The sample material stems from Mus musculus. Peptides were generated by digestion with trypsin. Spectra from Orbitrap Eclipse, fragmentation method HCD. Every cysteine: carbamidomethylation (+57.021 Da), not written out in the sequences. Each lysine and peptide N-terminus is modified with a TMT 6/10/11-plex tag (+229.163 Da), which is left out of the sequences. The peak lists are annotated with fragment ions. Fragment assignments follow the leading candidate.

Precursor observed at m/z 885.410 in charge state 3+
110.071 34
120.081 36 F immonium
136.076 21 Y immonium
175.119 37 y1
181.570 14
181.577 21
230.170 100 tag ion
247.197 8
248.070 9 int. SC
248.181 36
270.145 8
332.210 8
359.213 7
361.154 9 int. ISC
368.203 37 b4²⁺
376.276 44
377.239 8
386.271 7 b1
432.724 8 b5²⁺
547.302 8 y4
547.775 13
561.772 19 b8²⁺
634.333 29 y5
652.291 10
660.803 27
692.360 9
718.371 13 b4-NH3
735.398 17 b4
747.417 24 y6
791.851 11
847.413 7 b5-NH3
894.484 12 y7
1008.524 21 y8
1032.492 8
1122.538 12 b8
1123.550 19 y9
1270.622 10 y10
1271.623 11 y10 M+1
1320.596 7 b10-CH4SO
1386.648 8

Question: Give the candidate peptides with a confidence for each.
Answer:
1. RYADESGNM[+15.9949]DFDNFISCLVR (near certain, 99%)

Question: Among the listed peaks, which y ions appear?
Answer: y1, y4, y5, y6, y7, y8, y9 and y10.

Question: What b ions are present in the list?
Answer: b1, b4, b5 and b8.

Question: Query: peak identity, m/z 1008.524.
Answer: At m/z 1008.524 the ion is y8, which denotes the last 8 residues (NFISCLVR), charge 1+.